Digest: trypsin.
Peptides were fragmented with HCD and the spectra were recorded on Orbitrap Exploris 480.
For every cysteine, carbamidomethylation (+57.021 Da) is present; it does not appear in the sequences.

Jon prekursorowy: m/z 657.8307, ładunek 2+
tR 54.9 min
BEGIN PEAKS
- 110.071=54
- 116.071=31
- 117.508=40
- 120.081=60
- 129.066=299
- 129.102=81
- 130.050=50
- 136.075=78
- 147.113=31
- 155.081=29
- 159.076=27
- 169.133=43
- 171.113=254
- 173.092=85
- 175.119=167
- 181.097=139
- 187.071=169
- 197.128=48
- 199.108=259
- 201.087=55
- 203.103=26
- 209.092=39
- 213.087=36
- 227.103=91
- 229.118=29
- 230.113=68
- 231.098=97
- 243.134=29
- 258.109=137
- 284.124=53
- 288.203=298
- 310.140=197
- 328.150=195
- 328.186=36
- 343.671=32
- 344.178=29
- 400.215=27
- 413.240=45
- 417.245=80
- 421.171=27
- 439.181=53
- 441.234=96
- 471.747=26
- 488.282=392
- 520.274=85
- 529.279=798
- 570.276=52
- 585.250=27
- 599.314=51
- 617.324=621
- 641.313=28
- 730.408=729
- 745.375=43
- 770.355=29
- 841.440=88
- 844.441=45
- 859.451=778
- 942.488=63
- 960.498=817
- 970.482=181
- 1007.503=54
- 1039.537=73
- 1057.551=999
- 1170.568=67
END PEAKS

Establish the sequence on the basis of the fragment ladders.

The neutral mass of the precursor (m/z 657.8307, 2+) is 1313.647 Da.

In the y series, reading runs from the C-terminus and begins at water plus a proton (19.018):
y1 175.119: +156.101 = R
y2 288.203: +113.084 = L/I
y3 417.245: +129.042 = E
y4 488.282: +71.037 = A
y5 617.324: +129.042 = E
y6 730.408: +113.084 = L/I
y7 859.451: +129.043 = E
y8 960.498: +101.047 = T
y9 1057.551: +97.053 = P
Remainder from the last y ion to MH+: 257.10 = a gap (could be A + W, or C(+57.02) + P, or E + Q, in either order)

b ions in order from the N-terminus, measured from a proton (1.007):
b? 129.066: +128.059 = a gap (could be Q, or A + G, in either order)
b? 258.109: +129.043 = E
b? 585.250: +327.141 = residues left unassigned

These steps get as far as <128.059>EPTELEAELR, leaving the gaps open. Mass does not tell L from I, so L stands for either.

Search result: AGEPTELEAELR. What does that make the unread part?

128.059: AG, 128.059 by calculation
Calculated mass 1313.646 Da; observed 1313.647 Da.

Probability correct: 0.99
Fragment matches:
1057.551 → y9+
960.498 → y8+
529.279 → y9++
859.451 → y7+
730.408 → y6+
617.324 → y5+
488.282 → y4+
129.066 → b2+
288.203 → y2+
199.108 → int(PT)
171.113 → int(PT-CO)
310.140 → int(EPT-H2O)
328.150 → int(EPT)
187.071 → int(GE)
175.119 → y1+
181.097 → int(PT-H2O)
258.109 → b3+
231.098 → int(TE)
441.234 → int(PTEL)
227.103 → int(EP)
841.440 → y7-H2O+
520.274 → y9-H2O++
417.245 → y3+
1039.537 → y9-H2O+
230.113 → a3+
942.488 → y8-H2O+
284.124 → int(GEP)
570.276 → int(PTELE)
599.314 → y5-H2O+
209.092 → int(EP-H2O)
213.087 → int(TE-H2O)
243.134 → int(EL)
641.313 → int(PTELEA)
159.076 → int(GE-CO)
400.215 → y3-NH3+
585.250 → b6+
203.103 → int(TE-CO)
471.747 → y8-H2O++
Further peaks fit a co-eluting peptide: AESSDNPVYYVQYAHAR, 3+, precursor 657.31. Ions: b2+ 201.087, y6+ 745.375, y7+ 844.441, y8+ 1007.503, y9+ 1170.568